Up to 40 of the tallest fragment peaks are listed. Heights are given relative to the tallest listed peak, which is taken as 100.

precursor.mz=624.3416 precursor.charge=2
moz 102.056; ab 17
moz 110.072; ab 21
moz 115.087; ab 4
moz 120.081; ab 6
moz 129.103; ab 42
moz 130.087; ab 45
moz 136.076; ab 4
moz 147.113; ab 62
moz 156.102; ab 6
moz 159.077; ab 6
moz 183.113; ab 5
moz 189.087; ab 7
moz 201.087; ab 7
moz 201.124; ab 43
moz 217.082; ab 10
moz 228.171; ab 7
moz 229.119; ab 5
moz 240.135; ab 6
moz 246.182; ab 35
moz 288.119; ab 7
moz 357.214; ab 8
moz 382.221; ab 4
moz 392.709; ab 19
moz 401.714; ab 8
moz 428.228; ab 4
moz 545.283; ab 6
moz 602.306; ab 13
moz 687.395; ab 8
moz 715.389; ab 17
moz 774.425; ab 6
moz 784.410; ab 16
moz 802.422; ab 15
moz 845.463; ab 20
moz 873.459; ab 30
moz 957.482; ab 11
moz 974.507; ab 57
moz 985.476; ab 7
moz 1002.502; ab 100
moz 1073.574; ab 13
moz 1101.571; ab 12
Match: RGPAYGLSAEVK - 99%
Formula: C55H90N16O17
Calculated monoisotopic mass: 1246.6670 Da
Backbone bonds with an ion: 8 of 11
Source protein: Calponin-1 (Cnn1, Q08091)
Taxon: Mus musculus
Specificity: one end was not made by the enzyme
What each peak is: y1 = 147.113, y2 = 246.182, b4 = 382.221, b5 = 545.283, b6 = 602.306, b7 = 715.389, b8 = 802.422, b8++ = 401.714, b9 = 873.459, b10 = 1002.502, b11 = 1101.571, y1-H2O = 129.103, y1-NH3 = 130.087, y2-H2O = 228.171, y3-H2O = 357.214, b8-H2O = 784.410, b8-H2O++ = 392.709, b9-H2O++ = 428.228, b10-NH3 = 985.476, a7 = 687.395, a8 = 774.425, a9 = 845.463, a10 = 974.507, a11 = 1073.574, internal-SA = 159.077, internal-LS-H2O = 183.113, internal-AE = 201.087, internal-LS = 201.124, internal-EV = 229.119, internal-SAE = 288.119, E immonium = 102.056, Y immonium = 136.076

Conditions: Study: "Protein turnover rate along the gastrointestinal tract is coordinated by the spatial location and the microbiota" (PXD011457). This sample is of Mus musculus origin. The sample: treatment: germ-free. The sample was digested using trypsin. Peptides were fragmented with HCD.